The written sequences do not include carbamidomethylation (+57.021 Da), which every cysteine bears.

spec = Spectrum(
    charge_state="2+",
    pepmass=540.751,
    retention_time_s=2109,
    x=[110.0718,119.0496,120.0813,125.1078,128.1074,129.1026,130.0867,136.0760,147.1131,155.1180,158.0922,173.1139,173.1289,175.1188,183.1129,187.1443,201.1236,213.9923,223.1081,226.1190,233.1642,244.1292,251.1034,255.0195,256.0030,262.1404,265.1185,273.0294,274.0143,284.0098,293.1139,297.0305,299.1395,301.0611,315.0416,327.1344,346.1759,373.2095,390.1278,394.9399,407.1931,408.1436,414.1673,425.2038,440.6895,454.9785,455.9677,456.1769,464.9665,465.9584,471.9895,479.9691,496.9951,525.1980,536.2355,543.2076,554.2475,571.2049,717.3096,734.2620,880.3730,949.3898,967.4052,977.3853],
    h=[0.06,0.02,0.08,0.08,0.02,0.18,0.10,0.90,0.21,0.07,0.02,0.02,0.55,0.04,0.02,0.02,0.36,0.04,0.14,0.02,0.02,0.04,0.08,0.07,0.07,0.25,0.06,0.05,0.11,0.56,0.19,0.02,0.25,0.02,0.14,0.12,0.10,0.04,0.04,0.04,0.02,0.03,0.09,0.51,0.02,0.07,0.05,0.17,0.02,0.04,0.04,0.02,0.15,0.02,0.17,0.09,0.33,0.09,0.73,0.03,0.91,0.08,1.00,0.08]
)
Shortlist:
#1 LSYYEYDK [0.99]
Modifications: none
Elemental formula: C51H69N9O17
Calculated mass: 1079.4811 Da
Backbone bonds with an ion: 7 of 7
Protein match: Cytoplasmic tyrosine-protein kinase BMX (BMX, P51813)
Organism: Homo sapiens
Precursor neutral mass: 1079.487 Da
Stretches of unproven order: none
Marked peaks: 129.10 y1-H2O; 130.09 y1-NH3; 136.08 Imm-Y; 147.11 y1; 173.13 a2; 183.11 b2-H2O; 201.12 b2; 223.11 internal SY-CO; 244.13 y2-H2O; 251.10 internal SY; 262.14 y2; 265.12 internal YE-CO; 293.11 internal YE; 299.14 internal YY-CO; 327.13 internal YY; 346.18 b3-H2O; 390.13 internal EYD-H2O; 407.19 y3-H2O; 408.14 internal EYD; 414.17 internal SYY; 425.20 y3; 440.69 y6²⁺; 456.18 internal YYE; 536.24 y4-H2O; 543.21 internal SYYE; 554.25 y4; 571.20 internal YEYD; 717.31 y5; 880.37 y6; 949.39 y7-H2O; 967.41 y7

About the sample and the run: Derived from Homo sapiens. Dissociation method: HCD.